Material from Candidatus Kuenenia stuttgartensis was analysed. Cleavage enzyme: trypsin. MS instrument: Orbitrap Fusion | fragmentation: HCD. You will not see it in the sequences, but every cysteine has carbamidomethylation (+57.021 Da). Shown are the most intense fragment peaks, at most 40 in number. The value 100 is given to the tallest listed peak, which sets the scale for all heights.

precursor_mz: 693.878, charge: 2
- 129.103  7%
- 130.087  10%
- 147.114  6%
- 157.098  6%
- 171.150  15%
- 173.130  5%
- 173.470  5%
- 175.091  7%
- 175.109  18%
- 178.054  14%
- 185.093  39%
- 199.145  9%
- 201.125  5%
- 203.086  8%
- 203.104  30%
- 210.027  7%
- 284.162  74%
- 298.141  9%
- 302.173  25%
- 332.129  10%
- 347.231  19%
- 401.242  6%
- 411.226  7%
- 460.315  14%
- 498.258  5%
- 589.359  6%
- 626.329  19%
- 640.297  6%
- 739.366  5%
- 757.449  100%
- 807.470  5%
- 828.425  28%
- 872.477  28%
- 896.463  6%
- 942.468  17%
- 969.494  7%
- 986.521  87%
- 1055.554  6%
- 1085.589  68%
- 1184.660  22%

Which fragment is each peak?
147.11  y(1)
347.23  y(3)
460.32  y(4)
589.36  y(5)
757.45  y(7)
872.48  y(8)
986.52  y(9)
1085.59  y(10)
1184.66  y(11)
203.10  b(2)
302.17  b(3)
401.24  b(4)
129.10  y(1)-H2O
130.09  y(1)-NH3
969.49  y(9)-NH3
185.09  b(2)-H2O
284.16  b(3)-H2O
498.26  b(5)-NH3
175.11  a(2)
171.15  int. VV-CO
173.13  int. TV-CO
199.15  int. VV
201.13  int. TV
298.14  int. PAE
411.23  int. PAEI

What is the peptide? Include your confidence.
- TTVVNDPAEISLK (almost certain)
Further peaks fit a co-eluting peptide: AMEINPENIEAR [z=2] - b(2) 203.09, b(3) 332.13, y(7) 828.43, y(8) 942.47, y(9) 1055.55